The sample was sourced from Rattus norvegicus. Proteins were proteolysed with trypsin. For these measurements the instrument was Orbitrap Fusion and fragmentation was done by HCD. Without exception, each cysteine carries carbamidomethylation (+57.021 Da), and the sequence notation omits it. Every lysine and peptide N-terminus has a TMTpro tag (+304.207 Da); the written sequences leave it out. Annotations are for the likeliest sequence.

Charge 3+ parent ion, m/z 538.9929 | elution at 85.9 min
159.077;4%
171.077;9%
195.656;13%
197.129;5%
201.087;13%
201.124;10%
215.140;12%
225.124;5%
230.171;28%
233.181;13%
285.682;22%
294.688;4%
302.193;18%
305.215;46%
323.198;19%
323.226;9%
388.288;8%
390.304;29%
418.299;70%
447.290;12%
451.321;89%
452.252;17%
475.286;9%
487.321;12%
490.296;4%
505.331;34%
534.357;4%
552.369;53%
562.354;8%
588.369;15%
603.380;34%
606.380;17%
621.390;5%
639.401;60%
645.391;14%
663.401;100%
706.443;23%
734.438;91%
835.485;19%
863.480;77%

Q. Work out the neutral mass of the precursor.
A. 1613.957 Da [(m/z − 1.00728) × 3].

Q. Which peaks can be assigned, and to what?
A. y1 +K 451.321, y2 +T 552.369, y3 +S 639.401, b1 +I 418.299, b2 +S 505.331, b3 +T 606.380, b4 +G 663.401, b5 +A 734.438, b6 +E 863.480, y2-H2O 534.357, y3-H2O 621.390, b2-H2O 487.321, b3-H2O 588.369, b4-H2O 645.391, a1 390.304, a5 706.443, a6 835.485, int. TG 159.077, int. AE 201.087, int. LS 201.124, whole tag 305.215

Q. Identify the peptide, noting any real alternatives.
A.
1. ISTGAELSTK - very strong

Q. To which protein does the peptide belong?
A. MAP7 domain-containing protein 1 (Map7d1, A0A8I5ZM56), residues 453 to 462.

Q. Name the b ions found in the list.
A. b1, b2, b3, b4, b5 and b6.

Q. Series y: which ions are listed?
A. y1, y2 and y3.